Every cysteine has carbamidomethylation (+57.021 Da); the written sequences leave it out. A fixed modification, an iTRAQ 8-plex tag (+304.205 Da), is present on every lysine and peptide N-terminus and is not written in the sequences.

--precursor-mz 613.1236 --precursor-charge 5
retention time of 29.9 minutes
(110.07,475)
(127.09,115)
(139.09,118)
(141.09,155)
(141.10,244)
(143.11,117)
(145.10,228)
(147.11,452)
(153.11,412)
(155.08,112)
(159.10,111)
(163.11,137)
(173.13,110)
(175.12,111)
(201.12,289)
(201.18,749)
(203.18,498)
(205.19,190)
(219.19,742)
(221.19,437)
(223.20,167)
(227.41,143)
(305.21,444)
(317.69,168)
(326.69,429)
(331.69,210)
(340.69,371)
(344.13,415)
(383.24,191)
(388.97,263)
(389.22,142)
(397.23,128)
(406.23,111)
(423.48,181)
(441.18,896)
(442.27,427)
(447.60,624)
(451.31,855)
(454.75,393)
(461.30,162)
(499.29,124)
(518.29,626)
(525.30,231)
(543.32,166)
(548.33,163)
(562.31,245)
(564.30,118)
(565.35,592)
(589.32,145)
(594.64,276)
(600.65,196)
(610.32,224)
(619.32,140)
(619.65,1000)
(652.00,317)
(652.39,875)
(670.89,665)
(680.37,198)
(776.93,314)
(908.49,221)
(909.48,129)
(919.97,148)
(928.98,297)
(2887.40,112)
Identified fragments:
* 619.65 = b11 3+
* 441.18 = int PPMD
* 652.39 = y3
* 451.31 = y1
* 670.89 = b6 2+
* 518.29 = b8 3+
* 447.60 = b6 3+
* 565.35 = y2
* 110.07 = Imm-H
* 305.21 = cleaved tag
* 326.69 = y3 2+
* 442.27 = b1
* 344.13 = int PMD
* 454.75 = b5 2+
* 340.69 = b3 2+
* 652.00 = b12 3+
* 776.93 = b8 2+
* 928.98 = b11 2+
* 201.12 = int IS
* 525.30 = b2-H2O
* 908.49 = b5
* 331.69 = b3-H2O 2+
* 680.37 = b3
* 600.65 = b10 3+
* 383.24 = y4 2+
* 543.32 = b2
* 548.33 = y2-NH3
* 919.97 = b11-H2O 2+
* 397.23 = b4 2+
* 127.09 = int GP-CO
* 155.08 = int GP
* 173.13 = int IS-CO
Suggested sequence: HTHIDKPDCSGPPMDISNK, 99%
PTMs: only the fixed ones
Formula: C110[13C]21H213N36[15N]3O40S2
Theoretical neutral mass: 3060.5889 Da
Bonds covered: 14 of 18
Precursor neutral mass: 3060.582 Da

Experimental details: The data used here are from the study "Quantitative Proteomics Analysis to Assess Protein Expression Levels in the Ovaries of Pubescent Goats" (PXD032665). The sample originates from Capra hircus. The sample: strain: Anhui white goat; material: ovary; itraq mix: prepubertal and pubertal ovaries. Digestion enzyme: trypsin. MS/MS acquired on Q Exactive HF.